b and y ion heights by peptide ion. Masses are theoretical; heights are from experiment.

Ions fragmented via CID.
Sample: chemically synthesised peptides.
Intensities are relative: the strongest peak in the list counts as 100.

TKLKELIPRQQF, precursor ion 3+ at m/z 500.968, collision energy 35
166.086 : 4% (y1),
230.150 : 9% (b2),
338.182 : 48% (y5++),
343.234 : 6% (b3),
357.231 : 4% (b6++),
394.724 : 2% (y6++),
413.773 : 75% (b7++),
462.300 : 2% (b8++),
471.329 : 3% (b4),
540.350 : 2% (b9++),
578.305 : 2% (y4),
579.835 : 3% (y9++),
600.372 : 3% (b5),
604.380 : 4% (b10++),
636.377 : 17% (y10++),
668.409 : 50% (b11++),
675.357 : 100% (y5),
713.456 : 11% (b6),
788.441 : 1% (y6),
826.540 : 21% (b7)

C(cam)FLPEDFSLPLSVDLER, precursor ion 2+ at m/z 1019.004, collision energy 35
417.246 : 2% (y3),
532.273 : 6% (y4),
631.341 : 2% (y5),
718.373 : 8% (y6),
762.313 : 2% (b6),
808.912 : 100% (y14++),
831.457 : 1% (y7),
865.454 : 20% (y15++),
909.381 : 5% (b7),
928.510 : 70% (y8),
996.413 : 3% (b8),
1041.594 : 10% (y9),
1109.497 : 14% (b9),
1128.626 : 19% (y10),
1275.694 : 7% (y11),
1319.634 : 3% (b11),
1390.721 : 3% (y12),
1406.666 : 1% (b12),
1505.734 : 2% (b13),
1616.817 : 10% (y14)

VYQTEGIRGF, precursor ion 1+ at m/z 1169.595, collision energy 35
379.209 : 3% (y3),
391.198 : 3% (b3),
492.293 : 5% (y4),
549.314 : 100% (y5),
621.288 : 6% (b5),
678.357 : 15% (y6),
779.405 : 10% (y7),
791.393 : 9% (b7),
907.463 : 8% (y8),
947.495 : 80% (b8),
1004.516 : 21% (b9),
1070.526 : 4% (y9)

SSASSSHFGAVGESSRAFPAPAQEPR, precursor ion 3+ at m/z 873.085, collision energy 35
272.172 : 12% (y2),
384.704 : 2% (y7++),
433.230 : 1% (y8++),
600.310 : 1% (y5),
620.333 : 2% (y11++),
644.263 : 9% (b7),
663.849 : 4% (y12++),
697.363 : 5% (y6),
707.365 : 26% (y13++),
767.848 : 4% (b16++),
768.400 : 8% (y7),
771.887 : 3% (y14++),
791.332 : 35% (b8),
800.397 : 39% (y15++),
803.366 : 7% (b17++),
848.353 : 5% (b9),
849.932 : 30% (y16++),
865.453 : 28% (y8),
885.450 : 11% (y17++),
913.961 : 100% (y18++),
919.390 : 8% (b10),
960.945 : 8% (b20++),
987.495 : 92% (y19++),
1012.521 : 5% (y9),
1018.459 : 11% (b11),
1044.990 : 2% (b22++),
1056.025 : 49% (y20++),
1075.480 : 2% (b12),
1083.558 : 3% (y10),
1099.541 : 31% (y21++),
1109.020 : 2% (b23++),
1143.057 : 30% (y22++),
1173.541 : 42% (b24++),
1186.573 : 17% (y23++),
1204.523 : 6% (b13),
1222.067 : 5% (b25++),
1752.794 : 2% (b18)

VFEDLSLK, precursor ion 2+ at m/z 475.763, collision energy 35
247.144 : 28% (b2),
260.197 : 1% (y2),
347.229 : 3% (y3),
376.187 : 3% (b3),
426.229 : 6% (y7++),
460.313 : 5% (y4),
491.214 : 1% (b4),
575.340 : 12% (y5),
604.298 : 1% (b5),
704.383 : 100% (y6),
851.451 : 14% (y7)